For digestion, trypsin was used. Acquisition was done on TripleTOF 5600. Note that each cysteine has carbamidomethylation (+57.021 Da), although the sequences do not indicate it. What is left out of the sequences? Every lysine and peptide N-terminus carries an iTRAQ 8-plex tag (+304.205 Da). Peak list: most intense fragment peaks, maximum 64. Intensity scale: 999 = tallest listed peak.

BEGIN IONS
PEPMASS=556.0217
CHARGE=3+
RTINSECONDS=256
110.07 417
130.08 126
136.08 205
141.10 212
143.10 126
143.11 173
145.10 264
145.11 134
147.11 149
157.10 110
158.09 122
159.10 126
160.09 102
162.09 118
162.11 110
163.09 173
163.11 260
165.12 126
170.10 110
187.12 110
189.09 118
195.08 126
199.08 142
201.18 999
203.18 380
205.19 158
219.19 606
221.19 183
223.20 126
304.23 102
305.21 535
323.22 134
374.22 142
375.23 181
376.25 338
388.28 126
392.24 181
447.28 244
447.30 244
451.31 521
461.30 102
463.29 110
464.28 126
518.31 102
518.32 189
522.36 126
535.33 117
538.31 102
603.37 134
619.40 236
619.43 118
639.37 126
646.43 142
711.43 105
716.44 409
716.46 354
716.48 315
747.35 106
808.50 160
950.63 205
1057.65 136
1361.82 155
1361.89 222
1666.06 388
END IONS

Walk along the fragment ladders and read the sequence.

The precursor has m/z 556.0217 and charge 3+, which gives a neutral mass of 1665.043 Da.

We read the y series from the C-terminus, starting from water plus a proton (19.018):
y1 451.31: +432.29 = K(+304.21)
y2 522.36: +71.05 = A
y3 619.40: +97.04 = P
y4 716.46: +97.06 = P
Going from the last y ion to the whole peptide (MH+): 949.59 = a stretch that the mass alone does not identify

b ladder as read from the N-terminus, with a proton (1.007) as the base:
b1 376.25: +375.24 = A with the terminal +304.21
b2 447.28: +71.03 = A
b3 518.32: +71.04 = A
b4 950.63: +432.31 = K(+304.21)

The peptide in the match is AAAKPPAK, at 1665.071 Da by calculation.

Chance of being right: 99%
Peak identities:
* 305.21 = tag ion
* 376.25 = b1
* 447.28 = b2
* 451.31 = y1
* 518.32 = b3
* 522.36 = y2
* 619.40 = y3
* 716.46 = y4
* 950.63 = b4
* 1666.06 = p